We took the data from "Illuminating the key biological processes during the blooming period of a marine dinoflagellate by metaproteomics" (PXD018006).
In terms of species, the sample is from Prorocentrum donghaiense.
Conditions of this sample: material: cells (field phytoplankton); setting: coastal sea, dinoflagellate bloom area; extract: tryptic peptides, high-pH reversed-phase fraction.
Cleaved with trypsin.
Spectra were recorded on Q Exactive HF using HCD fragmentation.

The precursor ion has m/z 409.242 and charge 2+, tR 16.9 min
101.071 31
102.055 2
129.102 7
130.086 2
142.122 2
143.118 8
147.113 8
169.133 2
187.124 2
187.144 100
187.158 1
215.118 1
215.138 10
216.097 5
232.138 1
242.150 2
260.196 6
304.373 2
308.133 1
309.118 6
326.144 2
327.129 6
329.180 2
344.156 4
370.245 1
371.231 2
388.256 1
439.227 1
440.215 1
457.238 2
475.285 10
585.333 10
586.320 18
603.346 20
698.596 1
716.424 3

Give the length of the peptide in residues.
7 residues in total.

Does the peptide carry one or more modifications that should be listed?
No.

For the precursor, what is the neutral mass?
816.469 Da, where the mass equals 2 times (m/z − 1.00728).

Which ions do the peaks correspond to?
101.071: imm(Q) | 129.102: y1-H2O+ | 130.086: y1-NH3+ | 147.113: y1+ | 187.144: a2+ | 215.138: b2+ | 216.097: internal QS | 242.150: internal LQ | 260.196: y2+ | 326.144: internal QSQ-H2O | 329.180: internal LQS | 344.156: internal QSQ | 370.245: y3-H2O+ | 371.231: y3-NH3+ | 388.256: y3+ | 457.238: internal LQSQ | 475.285: y4+ | 585.333: y5-H2O+ | 586.320: y5-NH3+ | 603.346: y5+ | 716.424: y6+

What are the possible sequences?
TLQSQLK 0.99

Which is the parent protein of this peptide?
PSI-F (PCOR1329_LOCUS39520, A0ABN9TIW7, Prorocentrum cordatum), residues 156 to 162.